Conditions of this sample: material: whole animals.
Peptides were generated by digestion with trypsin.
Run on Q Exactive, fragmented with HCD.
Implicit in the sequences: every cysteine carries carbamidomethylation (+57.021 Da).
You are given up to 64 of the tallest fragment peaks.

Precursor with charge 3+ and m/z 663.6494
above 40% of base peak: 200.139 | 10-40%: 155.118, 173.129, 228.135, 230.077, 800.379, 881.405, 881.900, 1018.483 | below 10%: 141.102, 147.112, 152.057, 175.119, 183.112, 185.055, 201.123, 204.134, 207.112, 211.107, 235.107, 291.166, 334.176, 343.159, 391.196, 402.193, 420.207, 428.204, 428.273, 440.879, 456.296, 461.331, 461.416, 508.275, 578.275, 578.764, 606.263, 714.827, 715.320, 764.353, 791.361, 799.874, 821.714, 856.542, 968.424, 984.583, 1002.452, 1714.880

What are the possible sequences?
NIYAVASDHGGLNAGEESGK, 0.99

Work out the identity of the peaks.
mz,ion
200.139,a2
228.135,b2
881.900,y18^2+ 13C
881.405,y18^2+
800.379,y17^2+ 13C
1018.483,y11
291.166,y3
147.112,y1
799.874,y17^2+
235.107,internal-YA
204.134,y2
391.196,b3
791.361,y8
714.827,y15^2+
764.353,y16^2+
211.107,b2-NH3
402.193,y4-H2O
334.176,internal-YAV
420.207,y4
207.112,internal-YA-CO
606.263,y6
578.275,y12^2+